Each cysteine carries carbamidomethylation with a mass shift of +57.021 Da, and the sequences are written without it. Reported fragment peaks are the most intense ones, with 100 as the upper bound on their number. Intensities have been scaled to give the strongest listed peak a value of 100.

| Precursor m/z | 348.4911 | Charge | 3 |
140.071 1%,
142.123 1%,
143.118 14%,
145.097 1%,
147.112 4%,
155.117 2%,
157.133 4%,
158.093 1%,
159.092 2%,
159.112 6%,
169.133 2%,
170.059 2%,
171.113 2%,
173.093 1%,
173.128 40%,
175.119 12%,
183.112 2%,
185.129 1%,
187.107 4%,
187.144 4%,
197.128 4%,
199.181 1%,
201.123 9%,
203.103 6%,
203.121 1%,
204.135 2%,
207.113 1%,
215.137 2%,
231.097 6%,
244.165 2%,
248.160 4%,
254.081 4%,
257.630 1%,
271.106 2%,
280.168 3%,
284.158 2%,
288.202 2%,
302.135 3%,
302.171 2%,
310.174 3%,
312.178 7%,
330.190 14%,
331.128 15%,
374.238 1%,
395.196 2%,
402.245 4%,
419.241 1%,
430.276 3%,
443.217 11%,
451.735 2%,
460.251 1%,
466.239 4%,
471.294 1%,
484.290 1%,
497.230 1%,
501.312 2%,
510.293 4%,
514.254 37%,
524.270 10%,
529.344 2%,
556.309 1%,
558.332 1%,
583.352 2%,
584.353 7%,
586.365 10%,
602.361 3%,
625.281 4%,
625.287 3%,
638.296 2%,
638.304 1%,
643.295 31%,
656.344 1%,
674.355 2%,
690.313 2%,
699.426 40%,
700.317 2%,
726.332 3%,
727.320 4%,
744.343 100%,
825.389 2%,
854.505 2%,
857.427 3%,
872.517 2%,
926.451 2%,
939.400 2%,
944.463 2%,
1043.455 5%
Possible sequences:
- DPSTEAHMR [confident, 98%]
Modified residues: none
Monoisotopic mass: 1042.4502 Da
Precursor error: +1.2 ppm
Cleavages seen: 5 of 8
Protein's organism: Homo sapiens
Precursor neutral mass: 1042.451 Da
Residues whose order the peaks leave open: D1-S3, H7-M8
Annotation: {"y1-NH3": 158.093, "y1": 175.119, "y4²⁺": 257.630, "TEA internal": 302.135, "y3": 443.217, "y4-NH3": 497.230, "y4": 514.254, "y5-H2O": 625.287, "y5": 643.295, "y6-H2O": 726.332, "y6-NH3": 727.320, "y6": 744.343, "parent": 1043.455}

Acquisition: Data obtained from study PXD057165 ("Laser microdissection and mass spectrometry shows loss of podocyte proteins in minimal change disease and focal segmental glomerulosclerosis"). Material from Homo sapiens was analysed. Observational proteomic study comparing podocyte proteins in laser-microdissected glomeruli from kidney biopsies of adults with minimal change disease and primary focal segmental glomerulosclerosis against membranous nephropathy (proteinuric control) and time-zero kidney transplant biopsies (nonproteinuric control). Each case was processed and analysed separately by label-free LC-MS/MS. The peptides result from digestion with trypsin. Instrument: Q Exactive.